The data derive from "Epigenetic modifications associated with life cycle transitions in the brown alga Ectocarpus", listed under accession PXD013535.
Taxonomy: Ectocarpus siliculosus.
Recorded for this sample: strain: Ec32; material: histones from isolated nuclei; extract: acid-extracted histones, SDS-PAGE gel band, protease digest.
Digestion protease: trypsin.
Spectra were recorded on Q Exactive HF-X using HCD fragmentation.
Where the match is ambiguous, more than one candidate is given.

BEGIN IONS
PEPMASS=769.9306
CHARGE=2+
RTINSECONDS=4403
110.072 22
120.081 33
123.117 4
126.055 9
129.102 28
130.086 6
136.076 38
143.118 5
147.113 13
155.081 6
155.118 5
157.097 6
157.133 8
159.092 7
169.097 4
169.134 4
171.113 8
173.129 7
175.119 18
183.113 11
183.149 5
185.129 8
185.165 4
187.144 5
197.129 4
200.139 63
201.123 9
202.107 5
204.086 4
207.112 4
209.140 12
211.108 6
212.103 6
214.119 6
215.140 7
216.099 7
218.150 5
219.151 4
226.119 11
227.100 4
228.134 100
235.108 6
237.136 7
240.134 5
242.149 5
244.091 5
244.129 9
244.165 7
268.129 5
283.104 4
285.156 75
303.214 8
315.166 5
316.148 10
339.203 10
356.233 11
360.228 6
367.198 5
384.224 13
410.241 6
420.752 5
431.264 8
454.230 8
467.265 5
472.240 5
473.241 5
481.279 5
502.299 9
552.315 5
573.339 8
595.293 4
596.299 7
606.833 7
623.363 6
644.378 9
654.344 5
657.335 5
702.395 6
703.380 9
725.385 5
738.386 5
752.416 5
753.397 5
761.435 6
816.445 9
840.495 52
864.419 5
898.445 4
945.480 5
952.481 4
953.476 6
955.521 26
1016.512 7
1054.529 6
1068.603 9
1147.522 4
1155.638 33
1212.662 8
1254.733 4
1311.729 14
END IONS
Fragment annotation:
mz,ion
147.113,y1
218.150,y2
360.228,y4
431.264,y5
502.299,y6
573.339,y7
644.378,y8
840.495,y10
420.752,y10++
955.521,y11
1068.603,y12
1155.638,y13
1311.729,y15
228.134,b2
285.156,b3
384.224,b4
129.102,y1-H2O
130.086,y1-NH3
201.123,y2-NH3
211.108,b2-NH3
268.129,b3-NH3
367.198,b4-NH3
454.230,b5-NH3
200.139,a2
356.233,a4
143.118,int. LG-CO
157.097,int. GV
169.134,int. PV-CO
171.113,int. LG
197.129,int. PV
214.119,int. AAA
226.119,int. GVS-H2O
242.149,int. VAA
244.129,int. GVS
316.148,int. SLD
339.203,int. PVAA
410.241,int. PVAAA
481.279,int. PVAAAA
Peptide: NLGVSLDPVAAAAAAAK
Match confidence: 0.99
Mods: none
Theoretical neutral mass: 1537.8464 Da
Precursor mass error: +0.2 ppm
Bond coverage: 13 of 16
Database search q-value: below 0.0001
Taxon: Ectocarpus siliculosus
Observed mass: 1537.847 Da
Order not fixed by the main ion series: N1-L2, P8-V9